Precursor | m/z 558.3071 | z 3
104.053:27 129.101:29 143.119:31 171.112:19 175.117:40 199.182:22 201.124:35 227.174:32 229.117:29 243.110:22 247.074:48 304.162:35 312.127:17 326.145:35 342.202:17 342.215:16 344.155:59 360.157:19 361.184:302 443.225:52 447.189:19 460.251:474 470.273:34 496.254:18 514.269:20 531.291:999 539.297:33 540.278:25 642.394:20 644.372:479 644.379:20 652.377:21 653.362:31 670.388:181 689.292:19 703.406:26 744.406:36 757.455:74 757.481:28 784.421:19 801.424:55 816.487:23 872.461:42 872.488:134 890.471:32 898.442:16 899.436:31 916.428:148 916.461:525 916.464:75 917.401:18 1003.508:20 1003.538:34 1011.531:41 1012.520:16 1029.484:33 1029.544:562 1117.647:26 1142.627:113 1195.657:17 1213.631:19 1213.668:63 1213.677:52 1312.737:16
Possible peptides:
1) KVNQSLMDLLAVGER: confident
Modifications: none; Molecular formula: C71H125N21O23S; Precursor mass error: +1.0 ppm; Bonds covered: 11 of 14; Precursor neutral mass: 1671.899 Da; Residues the ladder does not order: K1-N3, S5-L6
Labelled peaks: 175.117 -> y1; 304.162 -> y2; 361.184 -> y3; 460.251 -> y4; 531.291 -> y5; 644.372 -> y6; 757.455 -> y7; 872.488 -> y8; 1003.538 -> y9; 342.215 -> b3; 470.273 -> b4; 670.388 -> b6; 801.424 -> b7; 916.461 -> b8; 1029.544 -> b9; 1142.627 -> b10; 1213.668 -> b11; 1312.737 -> b12; 344.155 -> y3-NH3; 443.225 -> y4-NH3; 514.269 -> y5-NH3; 539.297 -> b5-H2O; 540.278 -> b5-NH3; 652.377 -> b6-H2O; 653.362 -> b6-NH3; 898.442 -> b8-H2O; 899.436 -> b8-NH3; 1011.531 -> b9-H2O; 1012.520 -> b9-NH3; 1195.657 -> b11-H2O; 642.394 -> a6; 143.119 -> AV-CO internal; 171.112 -> AV internal; 199.182 -> LL-CO internal; 201.124 -> SL internal; 227.174 -> LL internal; 229.117 -> DL internal; 243.110 -> NQ internal; 247.074 -> MD internal; 342.202 -> DLL internal; 360.157 -> LMD internal; 447.189 -> SLMD internal; 104.053 -> imm. M

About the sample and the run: The analysed material came from Schistosoma haematobium. Sample details: strain: Egyptian strain. The proteins had been digested by trypsin. Instrument of acquisition: TripleTOF 5600.